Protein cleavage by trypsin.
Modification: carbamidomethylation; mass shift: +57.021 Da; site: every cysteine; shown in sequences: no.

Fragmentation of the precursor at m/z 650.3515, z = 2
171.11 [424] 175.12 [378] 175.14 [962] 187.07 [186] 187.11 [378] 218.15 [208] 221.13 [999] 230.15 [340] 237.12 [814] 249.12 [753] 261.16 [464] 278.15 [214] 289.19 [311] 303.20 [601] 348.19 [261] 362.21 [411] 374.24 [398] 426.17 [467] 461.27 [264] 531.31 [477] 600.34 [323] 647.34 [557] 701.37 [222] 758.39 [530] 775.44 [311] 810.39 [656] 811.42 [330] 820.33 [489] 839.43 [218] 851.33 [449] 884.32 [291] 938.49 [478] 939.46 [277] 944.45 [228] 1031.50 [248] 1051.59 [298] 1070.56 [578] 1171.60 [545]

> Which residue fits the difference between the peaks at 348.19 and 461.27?
Gap: 113.08 | Match: leucine or isoleucine (L/I) | Residue mass: 113.08

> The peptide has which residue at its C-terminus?
Lysine (K).

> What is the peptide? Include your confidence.
KTFLYGELSNK (confident, 99%)

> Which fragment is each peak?
* 230.15 = b2
* 261.16 = y2
* 348.19 = y3
* 362.21 = int TFL
* 461.27 = y4
* 647.34 = y6
* 810.39 = y7
* 839.43 = b7
* 1070.56 = y9
* 1171.60 = y10